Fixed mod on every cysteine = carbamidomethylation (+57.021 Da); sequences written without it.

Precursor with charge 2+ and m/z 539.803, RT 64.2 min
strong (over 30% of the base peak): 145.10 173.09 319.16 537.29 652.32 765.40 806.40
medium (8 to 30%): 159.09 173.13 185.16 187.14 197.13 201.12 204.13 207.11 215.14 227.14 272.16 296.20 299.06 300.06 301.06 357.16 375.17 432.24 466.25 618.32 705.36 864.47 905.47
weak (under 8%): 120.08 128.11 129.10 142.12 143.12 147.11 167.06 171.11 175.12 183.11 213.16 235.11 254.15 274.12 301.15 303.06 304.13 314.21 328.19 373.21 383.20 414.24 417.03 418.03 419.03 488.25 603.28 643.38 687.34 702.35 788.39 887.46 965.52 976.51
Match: ITVIDAPGHR
ID confidence: 0.99
Could also be: none in contention
Monoisotopic mass: 1077.5931 Da; Matched intensity: 27%; Bond coverage: 7 of 9; Specificity: one end was not made by the enzyme; Order not shown by the fragments: P7-H9
Assignments: y1 at 175.12, a2 at 187.14, b2-H2O at 197.13, b2 at 215.14, b3-H2O at 296.20, b3 at 314.21, int(VID) at 328.19, y7(2+) at 383.20, y4 at 466.25, y5 at 537.29, y6 at 652.32, y7 at 765.40, y8 at 864.47, y9 at 965.52

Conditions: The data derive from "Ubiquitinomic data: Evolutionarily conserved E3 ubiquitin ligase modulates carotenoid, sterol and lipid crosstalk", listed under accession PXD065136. Sample origin: Phaffia rhodozyma. Sample conditions: strain: CBS 6938; genotype: wild type; material: cells; time: 12 h culture; extract: K-ε-GG ubiquitin remnant peptide enrichment. Protease: trypsin. Acquired on Q Exactive HF-X with HCD.